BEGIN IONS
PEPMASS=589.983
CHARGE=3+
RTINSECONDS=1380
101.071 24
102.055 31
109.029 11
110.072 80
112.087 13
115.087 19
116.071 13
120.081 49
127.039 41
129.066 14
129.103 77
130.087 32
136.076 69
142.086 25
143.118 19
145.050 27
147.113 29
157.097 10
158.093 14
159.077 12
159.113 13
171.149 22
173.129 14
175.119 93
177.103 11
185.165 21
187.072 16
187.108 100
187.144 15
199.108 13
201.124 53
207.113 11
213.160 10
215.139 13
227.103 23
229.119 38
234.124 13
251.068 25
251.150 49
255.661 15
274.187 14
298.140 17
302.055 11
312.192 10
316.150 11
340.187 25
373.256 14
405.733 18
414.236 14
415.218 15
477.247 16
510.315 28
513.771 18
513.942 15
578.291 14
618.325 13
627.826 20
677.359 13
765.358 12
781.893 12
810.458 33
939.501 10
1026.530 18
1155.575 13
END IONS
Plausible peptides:
- VEK[+58.0055]VVESEGGSVHVVR, likely
Observed mass: 1766.927 Da
What each peak is: 175.119: y1; 110.072: immonium H; 201.124: a2; 229.119: b2; 810.458: y8; 102.055: immonium E; 510.315: y4; 627.826: y12^2; 405.733: y8^2; 513.771: y10^2; 1026.530: y10; 298.140: int VES-18; 255.661: y4^2; 415.218: b3; 513.942: y14^3; 158.093: y1-17; 274.187: y2; 578.291: y11^2; 373.256: y3; 1155.575: y11; 677.359: y13^2; 112.087: immonium R-17; 199.108: b3-18^2; 316.150: int VES; 939.501: y9

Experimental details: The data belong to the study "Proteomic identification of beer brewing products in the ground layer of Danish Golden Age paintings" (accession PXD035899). Sample details: material: painting ground layer (canvas). Peptides were produced with trypsin as the protease. MS/MS on Q Exactive HF, fragmentation by HCD.